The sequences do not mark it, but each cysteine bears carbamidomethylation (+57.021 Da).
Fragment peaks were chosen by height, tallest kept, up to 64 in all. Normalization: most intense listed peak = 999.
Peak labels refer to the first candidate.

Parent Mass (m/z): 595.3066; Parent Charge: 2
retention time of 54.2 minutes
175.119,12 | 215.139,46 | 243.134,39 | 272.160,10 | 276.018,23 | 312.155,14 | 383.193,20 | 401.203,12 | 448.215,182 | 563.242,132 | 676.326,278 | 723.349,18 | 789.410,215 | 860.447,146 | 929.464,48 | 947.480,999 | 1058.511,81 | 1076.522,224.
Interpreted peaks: 175.119 y_1; 215.139 a_2; 243.134 b_2; 272.160 int SAL; 312.155 b_3-H2O; 383.193 b_4-H2O; 401.203 b_4; 448.215 y_4; 563.242 y_5; 676.326 y_6; 789.410 y_7; 860.447 y_8; 929.464 y_9-H2O; 947.480 y_9; 1058.511 y_10-H2O; 1076.522 y_10
Plausible peptides:
  IESALLDGSER (very strong)
Mods: none
Elemental formula: C49H84N14O20
Mass error: +0.0 ppm
Intensity explained: 98%
Source protein: Nidogen-2 (NID2, Q14112)
Stretches of unproven order: G8-E10

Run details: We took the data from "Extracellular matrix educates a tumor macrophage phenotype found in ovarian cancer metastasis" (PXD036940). Species of origin: Homo sapiens. The sample: clinical group: ovarian cancer metastasis; extract: ECM enrichment, urea solubilization, trypsin digest. Protease: trypsin. The instrument used was Q Exactive.